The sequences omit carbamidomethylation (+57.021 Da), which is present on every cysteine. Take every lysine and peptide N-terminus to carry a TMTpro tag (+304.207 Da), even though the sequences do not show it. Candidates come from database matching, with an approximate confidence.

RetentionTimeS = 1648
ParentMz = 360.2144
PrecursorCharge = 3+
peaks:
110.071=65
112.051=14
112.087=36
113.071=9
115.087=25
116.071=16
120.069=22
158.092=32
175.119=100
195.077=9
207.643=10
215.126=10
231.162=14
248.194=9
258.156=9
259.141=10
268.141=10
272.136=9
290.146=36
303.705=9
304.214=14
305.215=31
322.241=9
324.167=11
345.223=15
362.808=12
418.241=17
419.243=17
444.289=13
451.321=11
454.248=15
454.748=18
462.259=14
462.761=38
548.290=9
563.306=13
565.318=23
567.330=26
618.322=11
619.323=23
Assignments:
- y1, 175.119
- y4, 418.241
- y6, 618.322
- b1(2+), 231.162
- y1-NH3, 158.092
- y2-H2O, 258.156
- y2-NH3, 259.141
- Imm-R-NH3, 112.087
- cleaved tag, 305.215
Proposed peptide: RAEAATR - 0.90
Formula: C38[13C]7H80N14[15N]2O14
Bonds covered: 3 of 6
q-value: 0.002
Source protein: Striated muscle preferentially expressed protein kinase (SPEG, Q15772)
Protein positions: 3249-3255
Protein's organism: Homo sapiens
Order not fixed by the main ion series: A2-E3, A4-T6

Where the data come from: The sample under study is from Homo sapiens. The peptides result from digestion with trypsin. The peptide ions were fragmented by HCD; the mass spectrometer was Orbitrap Exploris 480.